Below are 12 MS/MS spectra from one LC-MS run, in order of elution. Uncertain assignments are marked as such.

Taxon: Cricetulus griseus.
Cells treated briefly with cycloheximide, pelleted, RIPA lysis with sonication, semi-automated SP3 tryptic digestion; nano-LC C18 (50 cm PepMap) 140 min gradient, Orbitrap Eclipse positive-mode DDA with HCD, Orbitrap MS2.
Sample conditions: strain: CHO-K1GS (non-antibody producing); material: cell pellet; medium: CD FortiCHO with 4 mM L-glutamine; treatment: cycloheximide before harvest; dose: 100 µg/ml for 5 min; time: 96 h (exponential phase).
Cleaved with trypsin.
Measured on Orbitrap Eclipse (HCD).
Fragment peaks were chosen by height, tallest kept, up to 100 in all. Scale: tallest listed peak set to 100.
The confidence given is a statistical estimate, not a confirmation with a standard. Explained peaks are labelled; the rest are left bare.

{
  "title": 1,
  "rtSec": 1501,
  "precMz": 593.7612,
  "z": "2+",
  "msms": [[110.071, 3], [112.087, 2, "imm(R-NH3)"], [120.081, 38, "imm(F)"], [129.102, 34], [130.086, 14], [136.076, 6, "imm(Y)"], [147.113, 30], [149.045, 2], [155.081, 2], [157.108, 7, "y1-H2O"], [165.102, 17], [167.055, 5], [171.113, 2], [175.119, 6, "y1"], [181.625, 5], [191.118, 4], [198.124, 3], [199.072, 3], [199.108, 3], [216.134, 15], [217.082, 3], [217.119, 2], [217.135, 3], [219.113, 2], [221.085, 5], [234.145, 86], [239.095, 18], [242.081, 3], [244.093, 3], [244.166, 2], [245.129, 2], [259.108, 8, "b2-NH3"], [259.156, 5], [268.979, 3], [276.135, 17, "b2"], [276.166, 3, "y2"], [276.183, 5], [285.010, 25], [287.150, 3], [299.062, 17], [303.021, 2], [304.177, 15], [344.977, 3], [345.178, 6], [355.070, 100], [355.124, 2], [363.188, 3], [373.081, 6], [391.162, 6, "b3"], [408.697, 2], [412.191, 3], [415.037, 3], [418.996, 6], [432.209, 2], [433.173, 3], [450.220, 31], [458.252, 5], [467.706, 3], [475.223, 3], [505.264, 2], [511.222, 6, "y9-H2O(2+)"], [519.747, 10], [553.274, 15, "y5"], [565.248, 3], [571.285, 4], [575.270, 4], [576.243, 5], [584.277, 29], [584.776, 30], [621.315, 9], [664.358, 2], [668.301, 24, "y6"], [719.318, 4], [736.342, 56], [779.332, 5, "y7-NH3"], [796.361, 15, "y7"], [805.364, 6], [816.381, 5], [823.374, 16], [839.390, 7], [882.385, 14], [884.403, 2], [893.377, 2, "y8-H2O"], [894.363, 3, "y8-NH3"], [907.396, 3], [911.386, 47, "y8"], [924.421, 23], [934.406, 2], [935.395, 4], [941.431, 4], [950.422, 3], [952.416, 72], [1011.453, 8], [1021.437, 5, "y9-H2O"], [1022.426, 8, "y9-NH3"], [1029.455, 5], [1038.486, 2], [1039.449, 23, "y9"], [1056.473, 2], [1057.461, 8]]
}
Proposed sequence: FQDQN[Deamidated]GGYTR
Est. probability: 0.99
Calculated monoisotopic mass: 1185.5051 Da
Error: +2.3 ppm

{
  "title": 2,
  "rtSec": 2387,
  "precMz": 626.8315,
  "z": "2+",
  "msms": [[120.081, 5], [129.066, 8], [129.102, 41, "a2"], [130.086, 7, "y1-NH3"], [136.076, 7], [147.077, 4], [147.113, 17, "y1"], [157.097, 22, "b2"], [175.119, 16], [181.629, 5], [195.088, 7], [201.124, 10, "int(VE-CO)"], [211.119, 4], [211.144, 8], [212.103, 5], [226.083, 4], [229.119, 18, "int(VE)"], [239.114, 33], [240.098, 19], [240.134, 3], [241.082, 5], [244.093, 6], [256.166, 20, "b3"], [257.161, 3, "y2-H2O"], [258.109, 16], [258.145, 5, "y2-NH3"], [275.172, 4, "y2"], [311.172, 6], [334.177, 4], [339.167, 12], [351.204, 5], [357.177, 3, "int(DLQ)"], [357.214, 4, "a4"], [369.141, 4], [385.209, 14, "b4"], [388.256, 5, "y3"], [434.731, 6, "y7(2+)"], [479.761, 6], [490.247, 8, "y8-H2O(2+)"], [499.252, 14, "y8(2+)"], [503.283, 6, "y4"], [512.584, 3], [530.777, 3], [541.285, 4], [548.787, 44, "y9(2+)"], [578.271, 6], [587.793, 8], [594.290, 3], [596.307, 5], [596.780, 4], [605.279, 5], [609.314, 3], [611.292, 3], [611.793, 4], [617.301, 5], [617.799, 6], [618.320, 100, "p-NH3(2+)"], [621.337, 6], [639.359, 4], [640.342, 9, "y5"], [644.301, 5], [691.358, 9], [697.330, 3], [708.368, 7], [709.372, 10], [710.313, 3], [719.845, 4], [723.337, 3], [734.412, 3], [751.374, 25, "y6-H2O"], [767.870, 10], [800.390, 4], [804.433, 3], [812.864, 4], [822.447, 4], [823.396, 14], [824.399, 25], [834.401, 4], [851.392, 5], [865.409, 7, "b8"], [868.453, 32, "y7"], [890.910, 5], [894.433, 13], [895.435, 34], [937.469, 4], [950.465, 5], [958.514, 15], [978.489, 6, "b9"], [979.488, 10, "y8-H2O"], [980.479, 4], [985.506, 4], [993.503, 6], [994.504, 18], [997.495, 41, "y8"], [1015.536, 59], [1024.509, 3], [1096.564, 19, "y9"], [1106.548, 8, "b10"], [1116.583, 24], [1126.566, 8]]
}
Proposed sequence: GVVEVT[Formyl]HDLQK
Est. probability: 0.90
Calculated monoisotopic mass: 1251.6459 Da
Error: +2.0 ppm

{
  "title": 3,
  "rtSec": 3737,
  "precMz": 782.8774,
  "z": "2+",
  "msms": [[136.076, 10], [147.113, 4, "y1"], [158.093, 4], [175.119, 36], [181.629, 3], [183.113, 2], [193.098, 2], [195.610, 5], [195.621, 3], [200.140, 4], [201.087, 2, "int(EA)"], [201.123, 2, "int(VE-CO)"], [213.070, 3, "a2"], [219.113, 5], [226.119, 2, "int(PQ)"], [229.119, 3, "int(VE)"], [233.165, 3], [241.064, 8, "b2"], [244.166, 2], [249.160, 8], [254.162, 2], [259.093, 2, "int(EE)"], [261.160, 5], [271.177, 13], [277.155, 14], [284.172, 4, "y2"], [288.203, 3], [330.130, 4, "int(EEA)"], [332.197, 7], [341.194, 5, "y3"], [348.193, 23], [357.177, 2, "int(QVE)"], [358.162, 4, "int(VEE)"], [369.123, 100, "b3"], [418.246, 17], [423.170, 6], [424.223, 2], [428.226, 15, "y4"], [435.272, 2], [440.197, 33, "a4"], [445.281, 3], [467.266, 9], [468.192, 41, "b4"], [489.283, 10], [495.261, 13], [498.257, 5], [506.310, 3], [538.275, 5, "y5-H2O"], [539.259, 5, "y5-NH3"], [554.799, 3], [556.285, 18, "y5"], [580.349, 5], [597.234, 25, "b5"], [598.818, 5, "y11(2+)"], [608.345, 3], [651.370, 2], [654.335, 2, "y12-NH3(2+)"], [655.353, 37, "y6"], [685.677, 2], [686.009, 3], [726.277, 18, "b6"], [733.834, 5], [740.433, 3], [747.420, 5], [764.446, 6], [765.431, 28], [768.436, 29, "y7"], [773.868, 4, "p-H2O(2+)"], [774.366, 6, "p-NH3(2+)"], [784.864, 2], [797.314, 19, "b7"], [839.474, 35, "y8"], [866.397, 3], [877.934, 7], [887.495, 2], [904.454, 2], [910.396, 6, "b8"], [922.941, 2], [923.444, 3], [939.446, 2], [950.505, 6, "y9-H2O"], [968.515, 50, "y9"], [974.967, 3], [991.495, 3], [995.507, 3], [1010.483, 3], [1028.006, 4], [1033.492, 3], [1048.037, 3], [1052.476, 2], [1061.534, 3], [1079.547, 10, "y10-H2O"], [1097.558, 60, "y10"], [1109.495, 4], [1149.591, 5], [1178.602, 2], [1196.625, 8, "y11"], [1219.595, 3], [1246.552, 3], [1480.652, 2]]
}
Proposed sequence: C[Pyro-carbamidomethyl]PQVEEAIVQSGHK
Est. probability: 0.75
Alternatives: something else 0.25

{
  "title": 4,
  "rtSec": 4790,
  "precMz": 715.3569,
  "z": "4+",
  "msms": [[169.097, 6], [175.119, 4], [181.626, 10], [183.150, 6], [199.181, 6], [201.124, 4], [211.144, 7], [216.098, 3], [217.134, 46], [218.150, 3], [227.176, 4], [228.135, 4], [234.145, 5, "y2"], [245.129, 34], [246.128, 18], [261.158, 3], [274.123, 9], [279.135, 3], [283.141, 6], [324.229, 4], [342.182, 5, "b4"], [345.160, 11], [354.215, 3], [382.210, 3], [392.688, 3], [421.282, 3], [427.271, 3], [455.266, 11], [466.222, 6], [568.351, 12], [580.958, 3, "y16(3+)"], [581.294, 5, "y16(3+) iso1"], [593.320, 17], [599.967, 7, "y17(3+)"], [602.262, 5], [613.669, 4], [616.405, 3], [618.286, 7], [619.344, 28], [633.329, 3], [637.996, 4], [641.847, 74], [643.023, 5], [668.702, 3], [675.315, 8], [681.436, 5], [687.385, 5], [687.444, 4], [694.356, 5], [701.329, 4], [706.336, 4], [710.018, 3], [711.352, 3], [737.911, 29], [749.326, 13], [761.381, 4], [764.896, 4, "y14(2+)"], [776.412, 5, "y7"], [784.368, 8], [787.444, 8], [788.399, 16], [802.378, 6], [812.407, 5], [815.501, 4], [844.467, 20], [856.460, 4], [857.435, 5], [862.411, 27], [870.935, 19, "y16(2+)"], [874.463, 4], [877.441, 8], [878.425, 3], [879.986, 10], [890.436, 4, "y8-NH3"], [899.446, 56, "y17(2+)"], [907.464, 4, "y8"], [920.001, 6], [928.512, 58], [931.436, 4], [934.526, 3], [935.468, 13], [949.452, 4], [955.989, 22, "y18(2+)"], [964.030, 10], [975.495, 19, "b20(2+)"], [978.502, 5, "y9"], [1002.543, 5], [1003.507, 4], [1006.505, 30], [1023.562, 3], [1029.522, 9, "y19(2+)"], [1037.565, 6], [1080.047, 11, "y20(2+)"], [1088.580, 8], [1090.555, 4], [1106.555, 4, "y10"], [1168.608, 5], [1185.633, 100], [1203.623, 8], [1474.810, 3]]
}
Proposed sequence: AQAAAADVTFIGPDTHAIQAMGDKIESK as its M+2 isotope
Est. probability: 0.65
Alternatives: AQ[Deamidated]AAAADVTFIGPDTHAIQAMGDKIESK as its M+1 isotope 0.25

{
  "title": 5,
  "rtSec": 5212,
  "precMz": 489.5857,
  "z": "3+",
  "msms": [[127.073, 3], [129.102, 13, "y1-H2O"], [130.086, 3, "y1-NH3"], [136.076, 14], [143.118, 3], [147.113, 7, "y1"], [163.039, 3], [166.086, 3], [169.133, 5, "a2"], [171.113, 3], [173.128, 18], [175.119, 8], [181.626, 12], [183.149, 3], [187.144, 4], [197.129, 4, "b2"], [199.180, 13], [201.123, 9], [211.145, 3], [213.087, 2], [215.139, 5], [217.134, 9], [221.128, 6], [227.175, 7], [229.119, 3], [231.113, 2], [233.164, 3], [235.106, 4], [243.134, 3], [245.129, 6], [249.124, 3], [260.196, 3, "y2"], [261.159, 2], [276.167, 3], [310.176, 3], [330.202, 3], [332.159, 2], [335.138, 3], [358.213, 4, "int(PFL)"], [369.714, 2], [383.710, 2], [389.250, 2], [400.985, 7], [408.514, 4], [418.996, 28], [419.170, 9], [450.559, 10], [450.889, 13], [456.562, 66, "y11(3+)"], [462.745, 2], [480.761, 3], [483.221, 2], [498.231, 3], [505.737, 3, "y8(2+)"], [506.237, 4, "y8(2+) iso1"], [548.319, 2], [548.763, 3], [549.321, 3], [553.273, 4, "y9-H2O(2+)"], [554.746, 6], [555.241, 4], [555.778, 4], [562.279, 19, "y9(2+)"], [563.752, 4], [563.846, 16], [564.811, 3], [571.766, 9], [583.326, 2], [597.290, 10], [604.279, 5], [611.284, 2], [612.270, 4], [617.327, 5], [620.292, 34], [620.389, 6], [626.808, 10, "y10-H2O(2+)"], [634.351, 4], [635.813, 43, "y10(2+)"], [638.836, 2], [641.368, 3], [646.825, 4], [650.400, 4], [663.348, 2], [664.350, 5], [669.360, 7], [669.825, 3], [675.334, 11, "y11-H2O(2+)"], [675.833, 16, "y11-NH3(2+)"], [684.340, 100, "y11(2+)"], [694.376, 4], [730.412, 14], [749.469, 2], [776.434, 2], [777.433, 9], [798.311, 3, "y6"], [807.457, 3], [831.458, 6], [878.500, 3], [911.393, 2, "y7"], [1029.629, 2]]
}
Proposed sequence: VPFLVLEC[Carbamidomethyl]PNLK with a calcium ion in place of two protons (+37.947 Da) (unlocalised)
Est. probability: 0.90

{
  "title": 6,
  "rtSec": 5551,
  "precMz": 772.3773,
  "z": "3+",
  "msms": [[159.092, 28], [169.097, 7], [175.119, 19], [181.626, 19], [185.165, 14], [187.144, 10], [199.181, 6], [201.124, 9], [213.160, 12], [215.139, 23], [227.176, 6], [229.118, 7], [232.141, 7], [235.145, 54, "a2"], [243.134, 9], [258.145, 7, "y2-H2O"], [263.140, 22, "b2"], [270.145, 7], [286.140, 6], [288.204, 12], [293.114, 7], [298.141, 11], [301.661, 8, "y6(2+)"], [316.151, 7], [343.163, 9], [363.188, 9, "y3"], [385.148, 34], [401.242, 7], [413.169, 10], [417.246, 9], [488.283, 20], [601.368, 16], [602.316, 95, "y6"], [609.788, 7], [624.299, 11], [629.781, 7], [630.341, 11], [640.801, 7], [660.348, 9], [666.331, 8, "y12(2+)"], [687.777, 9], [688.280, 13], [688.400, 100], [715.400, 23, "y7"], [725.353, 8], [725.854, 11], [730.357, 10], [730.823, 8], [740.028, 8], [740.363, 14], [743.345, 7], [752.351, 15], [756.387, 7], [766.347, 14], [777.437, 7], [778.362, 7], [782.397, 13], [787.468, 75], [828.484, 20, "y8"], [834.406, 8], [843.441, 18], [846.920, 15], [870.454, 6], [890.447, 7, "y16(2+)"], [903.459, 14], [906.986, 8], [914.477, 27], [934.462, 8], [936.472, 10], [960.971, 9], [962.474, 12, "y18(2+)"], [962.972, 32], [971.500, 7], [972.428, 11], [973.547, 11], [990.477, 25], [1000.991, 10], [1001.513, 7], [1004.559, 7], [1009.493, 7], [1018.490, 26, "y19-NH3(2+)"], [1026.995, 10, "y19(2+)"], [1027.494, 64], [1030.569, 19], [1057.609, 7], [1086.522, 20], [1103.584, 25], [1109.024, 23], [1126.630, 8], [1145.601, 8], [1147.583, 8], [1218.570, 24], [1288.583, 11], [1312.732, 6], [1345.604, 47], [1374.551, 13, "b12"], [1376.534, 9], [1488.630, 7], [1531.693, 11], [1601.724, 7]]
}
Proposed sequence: VYEGSILEADC[Carbamidomethyl]DILIPAASEK with a sodium ion in place of a proton (+21.982 Da); the site is not settled
Est. probability: 0.40
Alternatives: something else 0.60

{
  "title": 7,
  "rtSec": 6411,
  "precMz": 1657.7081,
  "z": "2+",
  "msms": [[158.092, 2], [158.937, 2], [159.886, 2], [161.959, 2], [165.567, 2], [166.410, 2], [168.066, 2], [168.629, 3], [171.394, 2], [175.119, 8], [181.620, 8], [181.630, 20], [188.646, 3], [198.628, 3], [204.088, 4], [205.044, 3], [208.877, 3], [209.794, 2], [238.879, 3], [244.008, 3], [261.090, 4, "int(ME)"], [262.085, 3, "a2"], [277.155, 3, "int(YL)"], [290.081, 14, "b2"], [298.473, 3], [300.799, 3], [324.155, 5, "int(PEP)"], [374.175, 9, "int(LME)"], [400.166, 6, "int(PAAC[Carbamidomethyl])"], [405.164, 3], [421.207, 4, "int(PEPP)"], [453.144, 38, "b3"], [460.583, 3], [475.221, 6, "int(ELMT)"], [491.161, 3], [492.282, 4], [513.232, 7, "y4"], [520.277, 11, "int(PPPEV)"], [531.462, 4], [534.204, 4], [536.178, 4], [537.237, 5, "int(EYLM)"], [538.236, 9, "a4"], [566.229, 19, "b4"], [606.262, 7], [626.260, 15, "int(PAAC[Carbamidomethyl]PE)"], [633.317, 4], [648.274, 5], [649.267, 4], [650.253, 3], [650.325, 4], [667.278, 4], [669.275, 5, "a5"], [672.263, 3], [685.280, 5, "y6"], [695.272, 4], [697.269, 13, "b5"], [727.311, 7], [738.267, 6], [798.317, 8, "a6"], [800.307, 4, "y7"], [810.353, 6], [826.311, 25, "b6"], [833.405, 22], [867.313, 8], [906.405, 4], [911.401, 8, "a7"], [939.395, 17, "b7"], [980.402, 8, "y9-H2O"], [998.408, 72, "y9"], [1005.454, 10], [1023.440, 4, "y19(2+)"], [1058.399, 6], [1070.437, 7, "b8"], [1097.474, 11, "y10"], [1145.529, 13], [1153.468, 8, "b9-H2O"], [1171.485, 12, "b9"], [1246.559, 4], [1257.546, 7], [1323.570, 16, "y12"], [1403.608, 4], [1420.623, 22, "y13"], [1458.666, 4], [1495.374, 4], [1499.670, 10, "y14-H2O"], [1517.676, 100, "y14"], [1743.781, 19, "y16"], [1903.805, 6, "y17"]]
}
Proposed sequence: C[Carbamidomethyl]EYLMELMTPAAC[Carbamidomethyl]PEPPPEVPTDGDHDEL as its M+1 isotope
Est. probability: 0.99
Calculated monoisotopic mass: 3312.3971 Da

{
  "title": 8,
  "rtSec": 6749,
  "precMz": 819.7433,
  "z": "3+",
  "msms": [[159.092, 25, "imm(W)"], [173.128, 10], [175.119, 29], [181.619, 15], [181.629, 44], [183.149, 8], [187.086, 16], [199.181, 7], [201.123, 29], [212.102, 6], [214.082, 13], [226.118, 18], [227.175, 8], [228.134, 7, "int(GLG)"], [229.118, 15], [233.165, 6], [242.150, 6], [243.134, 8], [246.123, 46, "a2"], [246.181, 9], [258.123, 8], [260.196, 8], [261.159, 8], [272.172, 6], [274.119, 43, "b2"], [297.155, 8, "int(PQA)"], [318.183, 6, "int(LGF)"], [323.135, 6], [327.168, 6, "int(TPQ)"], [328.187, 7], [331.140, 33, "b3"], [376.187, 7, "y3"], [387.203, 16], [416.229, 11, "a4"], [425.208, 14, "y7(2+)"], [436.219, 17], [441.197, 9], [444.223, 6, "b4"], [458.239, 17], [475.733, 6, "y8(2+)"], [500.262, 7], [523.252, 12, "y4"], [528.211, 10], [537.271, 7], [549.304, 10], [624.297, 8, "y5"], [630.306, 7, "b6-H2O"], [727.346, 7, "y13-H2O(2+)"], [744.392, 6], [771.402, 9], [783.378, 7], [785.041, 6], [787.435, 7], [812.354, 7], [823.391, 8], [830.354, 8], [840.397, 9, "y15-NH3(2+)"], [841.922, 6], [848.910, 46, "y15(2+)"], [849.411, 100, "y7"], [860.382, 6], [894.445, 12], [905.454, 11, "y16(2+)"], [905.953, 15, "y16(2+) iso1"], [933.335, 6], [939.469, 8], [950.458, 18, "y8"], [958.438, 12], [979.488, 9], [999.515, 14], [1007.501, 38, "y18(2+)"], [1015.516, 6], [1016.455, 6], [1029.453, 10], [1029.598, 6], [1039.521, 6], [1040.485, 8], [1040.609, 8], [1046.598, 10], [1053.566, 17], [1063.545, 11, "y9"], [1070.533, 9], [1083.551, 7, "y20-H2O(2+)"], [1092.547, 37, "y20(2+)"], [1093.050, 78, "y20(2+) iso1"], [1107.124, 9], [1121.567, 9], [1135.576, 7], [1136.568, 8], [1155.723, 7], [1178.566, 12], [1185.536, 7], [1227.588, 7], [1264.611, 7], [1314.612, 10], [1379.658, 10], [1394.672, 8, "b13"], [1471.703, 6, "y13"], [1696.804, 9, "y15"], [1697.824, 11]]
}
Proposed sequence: SWGLGFLPQASIDLTPQTFNDK plus a sodium ion in place of a proton (+21.982 Da), site not determined
Est. probability: 0.90

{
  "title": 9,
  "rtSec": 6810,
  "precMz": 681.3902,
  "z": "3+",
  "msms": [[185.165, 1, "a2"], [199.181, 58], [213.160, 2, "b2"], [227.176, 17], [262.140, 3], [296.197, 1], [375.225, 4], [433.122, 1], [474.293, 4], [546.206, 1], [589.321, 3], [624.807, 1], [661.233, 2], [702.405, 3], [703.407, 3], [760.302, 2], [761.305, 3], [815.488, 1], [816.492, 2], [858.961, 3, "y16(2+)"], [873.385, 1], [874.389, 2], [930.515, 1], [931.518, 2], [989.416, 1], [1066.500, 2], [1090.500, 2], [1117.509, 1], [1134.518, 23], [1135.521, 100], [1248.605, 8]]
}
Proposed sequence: VLLPEDPLISGLLNSQALK and a sodium ion in place of a proton (+21.982 Da), position not fixed by the fragments
Est. probability: 0.30
Alternatives: something else 0.70

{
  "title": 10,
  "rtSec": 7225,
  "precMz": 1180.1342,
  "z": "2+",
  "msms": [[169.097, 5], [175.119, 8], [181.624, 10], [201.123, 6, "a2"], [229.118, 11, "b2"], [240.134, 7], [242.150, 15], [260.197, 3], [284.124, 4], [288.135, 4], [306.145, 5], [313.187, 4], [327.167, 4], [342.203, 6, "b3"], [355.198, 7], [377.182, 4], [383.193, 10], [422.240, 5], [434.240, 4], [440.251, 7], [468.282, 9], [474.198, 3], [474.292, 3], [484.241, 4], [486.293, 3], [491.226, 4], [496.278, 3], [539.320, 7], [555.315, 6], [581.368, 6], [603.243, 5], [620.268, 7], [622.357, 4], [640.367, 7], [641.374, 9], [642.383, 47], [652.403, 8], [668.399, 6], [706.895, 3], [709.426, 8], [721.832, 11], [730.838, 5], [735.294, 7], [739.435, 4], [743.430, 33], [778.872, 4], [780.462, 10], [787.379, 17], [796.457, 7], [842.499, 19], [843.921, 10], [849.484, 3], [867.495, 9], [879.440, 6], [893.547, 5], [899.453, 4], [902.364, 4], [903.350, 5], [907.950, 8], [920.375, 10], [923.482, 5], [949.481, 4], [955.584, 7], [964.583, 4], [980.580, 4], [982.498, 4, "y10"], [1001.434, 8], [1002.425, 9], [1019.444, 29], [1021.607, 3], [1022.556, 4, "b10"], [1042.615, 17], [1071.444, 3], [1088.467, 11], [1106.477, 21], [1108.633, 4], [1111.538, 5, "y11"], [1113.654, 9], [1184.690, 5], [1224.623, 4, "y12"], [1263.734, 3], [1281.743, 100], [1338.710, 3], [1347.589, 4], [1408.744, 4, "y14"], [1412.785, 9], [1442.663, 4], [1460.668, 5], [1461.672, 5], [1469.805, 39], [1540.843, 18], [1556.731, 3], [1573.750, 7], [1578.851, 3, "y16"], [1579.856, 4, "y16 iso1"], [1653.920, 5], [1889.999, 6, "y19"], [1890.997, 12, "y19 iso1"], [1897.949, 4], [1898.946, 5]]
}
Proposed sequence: DLLQPDVAVALLEAQAGTGHIID
Est. probability: 0.55
Alternatives: something else 0.45

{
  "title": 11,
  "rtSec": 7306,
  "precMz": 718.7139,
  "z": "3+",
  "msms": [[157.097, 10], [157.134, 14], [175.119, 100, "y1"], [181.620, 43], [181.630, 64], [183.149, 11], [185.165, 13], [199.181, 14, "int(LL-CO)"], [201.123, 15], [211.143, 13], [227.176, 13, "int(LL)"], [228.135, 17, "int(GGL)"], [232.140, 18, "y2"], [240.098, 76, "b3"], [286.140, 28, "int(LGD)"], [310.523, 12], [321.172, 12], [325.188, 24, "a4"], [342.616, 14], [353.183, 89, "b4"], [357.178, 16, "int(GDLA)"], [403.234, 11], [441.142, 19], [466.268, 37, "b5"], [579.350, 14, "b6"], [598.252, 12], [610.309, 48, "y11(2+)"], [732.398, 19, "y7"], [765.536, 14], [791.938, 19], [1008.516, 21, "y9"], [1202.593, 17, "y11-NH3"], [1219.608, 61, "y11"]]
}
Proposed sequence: [Formyl]-PGGLLLGDLAPNFEANTTIGR
Est. probability: 0.40
Alternatives: something else 0.60

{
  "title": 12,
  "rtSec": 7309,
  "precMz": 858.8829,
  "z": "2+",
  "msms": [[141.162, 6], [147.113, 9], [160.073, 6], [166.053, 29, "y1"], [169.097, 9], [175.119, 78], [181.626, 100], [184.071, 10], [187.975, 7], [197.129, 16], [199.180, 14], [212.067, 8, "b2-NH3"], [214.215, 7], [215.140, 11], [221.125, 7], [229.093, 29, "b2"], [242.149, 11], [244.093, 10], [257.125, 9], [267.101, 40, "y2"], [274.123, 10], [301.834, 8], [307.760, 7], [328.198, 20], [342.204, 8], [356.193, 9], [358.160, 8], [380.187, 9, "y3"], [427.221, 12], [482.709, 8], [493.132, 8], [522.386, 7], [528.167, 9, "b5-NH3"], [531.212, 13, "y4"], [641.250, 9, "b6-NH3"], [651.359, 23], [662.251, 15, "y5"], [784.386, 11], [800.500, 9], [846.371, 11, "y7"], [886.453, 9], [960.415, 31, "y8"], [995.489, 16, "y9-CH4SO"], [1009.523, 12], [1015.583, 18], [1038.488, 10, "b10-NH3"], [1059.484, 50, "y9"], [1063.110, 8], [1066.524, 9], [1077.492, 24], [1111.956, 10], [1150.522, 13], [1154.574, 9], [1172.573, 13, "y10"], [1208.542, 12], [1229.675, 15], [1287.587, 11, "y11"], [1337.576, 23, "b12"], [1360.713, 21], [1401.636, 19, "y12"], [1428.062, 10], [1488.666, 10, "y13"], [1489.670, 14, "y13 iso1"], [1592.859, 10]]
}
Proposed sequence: NNSNDIVNAIMELTM[Oxidation] + a sodium ion in place of a proton (+21.982 Da) (site open)
Est. probability: 0.90